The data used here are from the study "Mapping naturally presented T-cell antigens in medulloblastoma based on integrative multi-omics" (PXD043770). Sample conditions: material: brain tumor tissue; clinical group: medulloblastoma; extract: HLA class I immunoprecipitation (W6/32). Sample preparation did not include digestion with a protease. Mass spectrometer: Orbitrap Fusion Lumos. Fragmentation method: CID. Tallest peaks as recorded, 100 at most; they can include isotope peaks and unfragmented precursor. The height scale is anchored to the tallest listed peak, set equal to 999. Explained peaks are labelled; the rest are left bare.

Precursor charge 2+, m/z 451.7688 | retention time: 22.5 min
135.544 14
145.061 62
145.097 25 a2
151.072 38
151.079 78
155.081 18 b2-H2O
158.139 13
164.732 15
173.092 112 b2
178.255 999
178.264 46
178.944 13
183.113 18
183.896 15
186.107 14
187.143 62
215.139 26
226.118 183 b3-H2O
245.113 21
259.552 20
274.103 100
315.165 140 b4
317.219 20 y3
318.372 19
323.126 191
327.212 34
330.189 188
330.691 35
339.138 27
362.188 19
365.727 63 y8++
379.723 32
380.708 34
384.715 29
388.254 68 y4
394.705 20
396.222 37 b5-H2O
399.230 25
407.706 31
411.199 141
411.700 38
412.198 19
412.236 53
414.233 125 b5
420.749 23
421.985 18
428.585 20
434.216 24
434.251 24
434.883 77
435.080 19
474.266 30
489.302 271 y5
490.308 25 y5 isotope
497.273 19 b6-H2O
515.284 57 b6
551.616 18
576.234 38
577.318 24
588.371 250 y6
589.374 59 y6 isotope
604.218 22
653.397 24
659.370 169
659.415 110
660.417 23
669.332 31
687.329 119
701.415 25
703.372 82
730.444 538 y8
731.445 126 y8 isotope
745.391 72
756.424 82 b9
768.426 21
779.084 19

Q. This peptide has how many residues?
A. 10 residues long.

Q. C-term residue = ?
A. Lysine (K)

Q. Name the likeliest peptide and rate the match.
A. ATAAVTAAVK [0.99]